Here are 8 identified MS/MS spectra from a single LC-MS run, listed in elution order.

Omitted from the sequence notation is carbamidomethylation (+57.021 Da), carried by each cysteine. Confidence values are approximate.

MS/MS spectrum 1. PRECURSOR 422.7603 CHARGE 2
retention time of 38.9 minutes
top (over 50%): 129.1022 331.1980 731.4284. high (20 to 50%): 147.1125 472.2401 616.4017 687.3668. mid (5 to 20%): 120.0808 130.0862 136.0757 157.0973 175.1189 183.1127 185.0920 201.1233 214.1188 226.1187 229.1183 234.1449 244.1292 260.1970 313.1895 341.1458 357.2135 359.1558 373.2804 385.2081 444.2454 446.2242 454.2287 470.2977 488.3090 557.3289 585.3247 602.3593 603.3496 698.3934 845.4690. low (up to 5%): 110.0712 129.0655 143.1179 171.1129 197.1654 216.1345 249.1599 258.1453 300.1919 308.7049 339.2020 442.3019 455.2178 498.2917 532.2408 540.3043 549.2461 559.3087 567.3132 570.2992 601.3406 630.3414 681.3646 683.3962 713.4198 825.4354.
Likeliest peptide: IDKDILK - very strong
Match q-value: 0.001 | Stretches of unproven order: none
Ions assigned: y1-H2O (129.1022) | y1-NH3 (130.0862) | y1 (147.1125) | a2 (201.1233) | b2 (229.1183) | y2 (260.1970) | y5-NH3++ (300.1919) | y5++ (308.7049) | b3-H2O (339.2020) | b3 (357.2135) | DKD internal (359.1558) | y3 (373.2804) | a4 (444.2454) | b4-H2O (454.2287) | b4-NH3 (455.2178) | y4-H2O (470.2977) | b4 (472.2401) | y4 (488.3090) | a5 (557.3289) | b5-H2O (567.3132) | b5 (585.3247) | y5 (616.4017) | y6-H2O (713.4198) | y6 (731.4284)
Probably co-isolated: GVGAIDPSK/2 at m/z 422.23, with b2 (157.0973) | b3 (214.1188) | y2 (234.1449) | y3 (331.1980) | y4 (446.2242) | y5 (559.3087) | y6 (630.3414) | y7 (687.3668)

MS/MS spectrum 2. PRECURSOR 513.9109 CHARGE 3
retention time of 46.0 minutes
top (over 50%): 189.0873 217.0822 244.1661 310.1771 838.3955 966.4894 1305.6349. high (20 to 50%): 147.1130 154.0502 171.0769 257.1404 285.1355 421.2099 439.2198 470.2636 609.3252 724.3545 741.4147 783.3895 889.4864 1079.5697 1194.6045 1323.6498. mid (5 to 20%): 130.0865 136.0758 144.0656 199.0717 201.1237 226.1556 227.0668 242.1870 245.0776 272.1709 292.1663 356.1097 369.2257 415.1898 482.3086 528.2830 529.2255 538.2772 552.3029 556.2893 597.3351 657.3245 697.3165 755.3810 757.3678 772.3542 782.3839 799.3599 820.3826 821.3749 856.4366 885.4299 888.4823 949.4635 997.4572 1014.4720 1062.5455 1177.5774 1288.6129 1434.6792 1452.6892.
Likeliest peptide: SEEDLKNDGIEYK - very strong
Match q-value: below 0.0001 | Stretches of unproven order: none
Ions assigned: y1-NH3 (130.0865) | imm. Y (136.0758) | y1 (147.1130) | a2 (189.0873) | b2-H2O (199.0717) | b2 (217.0822) | ED-H2O internal (227.0668) | LK internal (242.1870) | ED internal (245.0776) | y2-H2O (292.1663) | y2 (310.1771) | y3-H2O (421.2099) | y3 (439.2198) | y4 (552.3029) | y5 (609.3252) | b12++ (697.3165) | y6 (724.3545) | y7-H2O (820.3826) | y7-NH3 (821.3749) | y7 (838.3955) | y8-NH3 (949.4635) | y8 (966.4894) | y9-NH3 (1062.5455) | y9 (1079.5697) | y10-NH3 (1177.5774) | y10 (1194.6045) | y11-H2O (1305.6349) | y11 (1323.6498) | y12-H2O (1434.6792) | y12 (1452.6892)
Probably co-isolated: TAVCDIPPR/2 at m/z 514.76, with y2 (272.1709) | y3 (369.2257) | y4 (482.3086) | y5 (597.3351) | y6 (757.3678) | y7 (856.4366)

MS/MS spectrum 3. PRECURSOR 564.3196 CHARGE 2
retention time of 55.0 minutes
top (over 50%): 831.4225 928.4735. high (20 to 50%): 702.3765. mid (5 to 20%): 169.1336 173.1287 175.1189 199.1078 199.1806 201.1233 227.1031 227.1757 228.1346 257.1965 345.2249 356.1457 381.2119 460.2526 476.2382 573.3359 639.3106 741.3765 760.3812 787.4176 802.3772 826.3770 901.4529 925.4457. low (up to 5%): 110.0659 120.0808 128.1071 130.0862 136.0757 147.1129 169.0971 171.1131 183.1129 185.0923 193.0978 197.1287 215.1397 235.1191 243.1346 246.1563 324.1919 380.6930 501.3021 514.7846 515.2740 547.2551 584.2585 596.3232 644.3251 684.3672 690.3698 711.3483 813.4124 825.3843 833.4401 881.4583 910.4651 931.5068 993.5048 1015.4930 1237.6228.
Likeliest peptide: ILNPTLAEEK - strong
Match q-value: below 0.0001 | Stretches of unproven order: T5-L6, A7-E9
Ions assigned: y1-NH3 (130.0862) | y1 (147.1129) | a2 (199.1806) | b2 (227.1757) | b3-NH3 (324.1919) | y4 (476.2382) | y6 (690.3698) | y7 (787.4176) | y8 (901.4529)

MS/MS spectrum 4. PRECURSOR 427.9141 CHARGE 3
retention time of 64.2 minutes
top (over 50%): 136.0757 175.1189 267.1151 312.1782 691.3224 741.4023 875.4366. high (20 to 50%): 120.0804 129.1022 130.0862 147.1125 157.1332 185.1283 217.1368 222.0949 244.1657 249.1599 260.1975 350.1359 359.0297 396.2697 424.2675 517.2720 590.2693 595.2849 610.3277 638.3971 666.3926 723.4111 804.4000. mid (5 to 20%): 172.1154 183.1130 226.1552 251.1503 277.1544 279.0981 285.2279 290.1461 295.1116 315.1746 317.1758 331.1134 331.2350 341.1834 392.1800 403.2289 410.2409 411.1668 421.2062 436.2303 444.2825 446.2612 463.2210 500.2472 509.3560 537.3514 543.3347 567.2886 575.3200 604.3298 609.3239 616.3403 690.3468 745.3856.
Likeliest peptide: RPGLLEVNIDR - strong
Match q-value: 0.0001 | Stretches of unproven order: R1-L4
Ions assigned: y1 (175.1189) | y2 (290.1461) | a4 (396.2697) | y3 (403.2289) | b4 (424.2675) | y4-NH3 (500.2472) | a5 (509.3560) | y4 (517.2720) | b5 (537.3514) | y5 (616.3403) | a6 (638.3971) | b6 (666.3926) | y6 (745.3856)

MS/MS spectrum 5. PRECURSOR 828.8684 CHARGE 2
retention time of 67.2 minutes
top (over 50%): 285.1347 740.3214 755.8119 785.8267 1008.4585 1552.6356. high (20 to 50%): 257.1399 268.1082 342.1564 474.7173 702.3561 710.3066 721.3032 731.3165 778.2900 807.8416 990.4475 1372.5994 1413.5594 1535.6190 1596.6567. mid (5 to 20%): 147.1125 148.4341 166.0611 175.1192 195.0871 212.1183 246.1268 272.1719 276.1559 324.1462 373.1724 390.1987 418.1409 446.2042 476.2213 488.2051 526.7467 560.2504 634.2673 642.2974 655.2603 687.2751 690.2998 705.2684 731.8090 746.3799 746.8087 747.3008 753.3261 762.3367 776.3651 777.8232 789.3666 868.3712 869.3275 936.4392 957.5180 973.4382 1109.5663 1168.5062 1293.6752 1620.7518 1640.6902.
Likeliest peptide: FHGFSNVFSEDNEK - very strong
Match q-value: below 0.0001 | Stretches of unproven order: F1-H2, S5-N6, E10-D11
Ions assigned: y1 (147.1125) | a2 (257.1399) | y2 (276.1559) | b2 (285.1347) | b3-H2O (324.1462) | b3 (342.1564) | y3-NH3 (373.1724) | y3 (390.1987) | y4-NH3 (488.2051) | y5 (634.2673) | b6 (690.2998) | y6 (721.3032) | b13-H2O++ (746.8087) | b13-NH3++ (747.3008) | b13++ (755.8119) | b7 (789.3666) | y7 (868.3712) | b8 (936.4392) | y10 (1168.5062) | y12 (1372.5994)

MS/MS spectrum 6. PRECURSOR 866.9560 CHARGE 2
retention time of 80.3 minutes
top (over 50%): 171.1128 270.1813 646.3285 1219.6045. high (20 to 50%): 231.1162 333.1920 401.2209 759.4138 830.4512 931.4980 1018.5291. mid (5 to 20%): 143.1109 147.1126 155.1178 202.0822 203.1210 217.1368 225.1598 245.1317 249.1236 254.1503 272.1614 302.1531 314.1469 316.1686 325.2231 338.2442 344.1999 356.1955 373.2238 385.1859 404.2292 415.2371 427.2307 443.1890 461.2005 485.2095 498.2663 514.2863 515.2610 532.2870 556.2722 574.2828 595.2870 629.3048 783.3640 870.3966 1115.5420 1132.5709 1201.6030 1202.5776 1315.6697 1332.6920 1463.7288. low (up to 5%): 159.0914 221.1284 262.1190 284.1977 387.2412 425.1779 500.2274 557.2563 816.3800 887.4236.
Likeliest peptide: AVVMLSNSTAINQAWK - very strong
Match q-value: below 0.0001 | Stretches of unproven order: A1-V2
Ions assigned: y1 (147.1126) | imm. W (159.0914) | b2 (171.1128) | SN internal (202.0822) | VM-CO internal (203.1210) | ML-CO internal (217.1368) | VM internal (231.1162) | ML internal (245.1317) | b3 (270.1813) | NQA internal (314.1469) | y2-NH3 (316.1686) | y2 (333.1920) | VML internal (344.1999) | a4 (373.2238) | b4 (401.2209) | y3 (404.2292) | AINQ internal (427.2307) | NQAW internal (500.2274) | y4-NH3 (515.2610) | y4 (532.2870) | y5-NH3 (629.3048) | y5 (646.3285) | y6 (759.4138) | y7 (830.4512) | y8 (931.4980) | y9 (1018.5291) | y10-NH3 (1115.5420) | y10 (1132.5709) | y11-NH3 (1202.5776) | y11 (1219.6045) | y12-NH3 (1315.6697) | y12 (1332.6920) | y13 (1463.7288)

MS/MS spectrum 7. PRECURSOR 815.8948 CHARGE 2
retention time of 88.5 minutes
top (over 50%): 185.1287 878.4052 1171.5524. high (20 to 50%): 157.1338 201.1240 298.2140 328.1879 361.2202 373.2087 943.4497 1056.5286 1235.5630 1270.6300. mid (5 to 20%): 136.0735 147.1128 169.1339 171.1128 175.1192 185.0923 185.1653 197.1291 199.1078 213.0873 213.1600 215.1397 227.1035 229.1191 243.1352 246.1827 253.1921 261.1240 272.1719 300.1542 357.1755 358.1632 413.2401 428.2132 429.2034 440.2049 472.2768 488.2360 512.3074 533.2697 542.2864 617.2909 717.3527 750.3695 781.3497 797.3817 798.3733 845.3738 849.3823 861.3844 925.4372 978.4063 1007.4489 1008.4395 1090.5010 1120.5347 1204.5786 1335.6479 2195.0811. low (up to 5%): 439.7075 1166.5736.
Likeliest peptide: DLQALIESTGDDPEK - strong
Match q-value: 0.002 | Stretches of unproven order: D1-L2, I6-D11, P13-E14
Ions assigned: y1 (147.1128) | a2 (201.1240) | b2 (229.1191) | b3 (357.1755) | y3 (373.2087) | b4 (428.2132) | y4 (488.2360) | y10 (1090.5010)
Probably co-isolated: AILVDLEPGTM(ox)DSVR/2 at m/z 816.42, with y1 (175.1192) | b2 (185.1287) | b3 (298.2140) | y3 (361.2202) | b5 (512.3074) | y7 (781.3497) | y8 (878.4052) | y9 (1007.4489) | y10 (1120.5347) | y11 (1235.5630)

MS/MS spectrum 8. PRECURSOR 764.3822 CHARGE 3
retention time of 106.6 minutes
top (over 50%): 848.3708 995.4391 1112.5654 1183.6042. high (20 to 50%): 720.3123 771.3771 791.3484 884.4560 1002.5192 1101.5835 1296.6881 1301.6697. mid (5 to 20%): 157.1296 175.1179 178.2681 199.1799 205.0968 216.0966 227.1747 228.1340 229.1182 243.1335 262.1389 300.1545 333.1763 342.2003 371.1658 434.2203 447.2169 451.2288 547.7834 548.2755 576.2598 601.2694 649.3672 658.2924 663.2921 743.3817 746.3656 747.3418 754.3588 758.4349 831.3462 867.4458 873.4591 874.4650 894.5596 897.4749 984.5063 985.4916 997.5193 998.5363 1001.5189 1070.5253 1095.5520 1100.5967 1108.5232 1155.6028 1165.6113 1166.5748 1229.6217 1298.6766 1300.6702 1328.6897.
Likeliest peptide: NTTFHGILLDALFGAGSENADK - very strong
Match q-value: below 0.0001 | Stretches of unproven order: N1-T2, T3-H5, L9-D10, D21-K22
Ions assigned: FG internal (205.0968) | b2 (216.0966) | LD internal (229.1182) | y2 (262.1389) | LDA internal (300.1545) | y3 (333.1763) | LLD internal (342.2003) | b8-NH3++ (434.2203) | y4 (447.2169) | b10-H2O++ (547.7834) | b10-NH3++ (548.2755) | y5 (576.2598) | b5 (601.2694) | b6 (658.2924) | y6 (663.2921) | y7 (720.3123) | a7 (743.3817) | b7 (771.3771) | y8 (791.3484) | y9-NH3 (831.3462) | y9 (848.3708) | b8 (884.4560) | y10 (995.4391) | y11 (1108.5232) | b10 (1112.5654) | a11 (1155.6028) | b11-NH3 (1166.5748) | b11 (1183.6042) | b12 (1296.6881)
Probably co-isolated: LLAEVQDELEVLR/2 at m/z 763.92, with y1 (175.1179) | b2 (227.1747) | y6 (758.4349) | y7 (873.4591) | y8 (1001.5189) | y9 (1100.5967) | y11 (1300.6702)

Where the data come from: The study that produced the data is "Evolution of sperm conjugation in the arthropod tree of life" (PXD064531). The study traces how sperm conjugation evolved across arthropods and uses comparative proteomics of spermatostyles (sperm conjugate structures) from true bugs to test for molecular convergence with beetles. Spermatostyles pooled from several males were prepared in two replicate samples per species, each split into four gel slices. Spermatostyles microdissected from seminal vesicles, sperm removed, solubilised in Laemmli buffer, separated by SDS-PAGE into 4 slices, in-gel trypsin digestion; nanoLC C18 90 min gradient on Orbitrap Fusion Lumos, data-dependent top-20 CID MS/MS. Conditions of this sample: organism: Cuerna striata; material: spermatostyles (pooled from several males); extract: SDS-PAGE gel slice, in-gel tryptic digest; fraction: gel slice 2. Cleaved with trypsin. Acquisition instrument: Orbitrap Fusion Lumos.